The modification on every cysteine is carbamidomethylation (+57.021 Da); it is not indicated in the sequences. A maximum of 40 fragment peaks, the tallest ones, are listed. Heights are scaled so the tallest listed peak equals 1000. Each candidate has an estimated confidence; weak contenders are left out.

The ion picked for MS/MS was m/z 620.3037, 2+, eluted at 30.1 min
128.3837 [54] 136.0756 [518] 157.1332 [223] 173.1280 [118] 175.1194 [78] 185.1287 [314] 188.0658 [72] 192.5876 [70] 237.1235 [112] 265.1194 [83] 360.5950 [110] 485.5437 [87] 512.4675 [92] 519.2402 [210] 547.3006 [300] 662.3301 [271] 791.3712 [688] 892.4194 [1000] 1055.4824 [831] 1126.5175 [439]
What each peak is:
y7 892.42
y8 1055.48
y6 791.37
imm(Y) 136.08
y9 1126.52
b2 185.13
y4 547.30
y5 662.33
a2 157.13
y8-H2O 2+ 519.24
internal-YT-CO 237.12
internal-YT 265.12
y1 175.12
Candidate: LAYTEDSVWR, 99%
Monoisotopic mass: 1238.5932 Da | Intensity explained: 89% | Backbone bonds with an ion: 7 of 9 | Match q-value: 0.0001 | Protein's organism: Ferrimicrobium acidiphilum | Observed mass: 1238.593 Da | Peptide ends: one end was not made by the enzyme

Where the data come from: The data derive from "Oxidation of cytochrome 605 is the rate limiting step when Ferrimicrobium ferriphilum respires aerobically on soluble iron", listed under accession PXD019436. Species sampled: Ferrimicrobium acidiphilum DSM 19497. Sample conditions: strain: DSM 19497; material: cells. Proteins were cut into peptides with trypsin. The mass spectrometer used was Orbitrap Fusion, with HCD as the fragmentation method.